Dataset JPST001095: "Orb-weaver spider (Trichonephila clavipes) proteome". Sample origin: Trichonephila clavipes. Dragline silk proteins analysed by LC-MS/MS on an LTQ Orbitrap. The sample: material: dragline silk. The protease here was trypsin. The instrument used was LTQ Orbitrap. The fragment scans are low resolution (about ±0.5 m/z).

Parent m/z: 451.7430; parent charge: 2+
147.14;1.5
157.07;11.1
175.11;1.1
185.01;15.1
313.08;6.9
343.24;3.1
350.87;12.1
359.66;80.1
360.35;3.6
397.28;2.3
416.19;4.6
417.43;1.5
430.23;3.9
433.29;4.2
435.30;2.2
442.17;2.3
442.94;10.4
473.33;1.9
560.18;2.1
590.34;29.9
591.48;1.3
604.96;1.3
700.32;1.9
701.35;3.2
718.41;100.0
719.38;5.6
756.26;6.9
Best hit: AIQC[Carbamidomethyl]SPVK (0.99)
Theoretical neutral mass: 901.4691 Da | Error: +2.6 ppm | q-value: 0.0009 | From protein: Uncharacterized protein (NCL1_21800, A0A8X6WFI7) | Protein positions: 214-221 | Neutral mass: 901.471 Da | Residues the ladder does not order: P6-V7
Fragment ions:
m/z 147.14: y1
m/z 157.07: a2
m/z 185.01: b2
m/z 313.08: b3
m/z 343.24: y3
m/z 350.87: y6-H2O 2+
m/z 359.66: y6 2+
m/z 416.19: y7 2+
m/z 430.23: y4
m/z 442.94: p-H2O 2+
m/z 560.18: b5
m/z 590.34: y5
m/z 591.48: y5 M+1
m/z 700.32: y6-H2O
m/z 701.35: y6-NH3
m/z 718.41: y6
m/z 719.38: y6 M+1
m/z 756.26: b7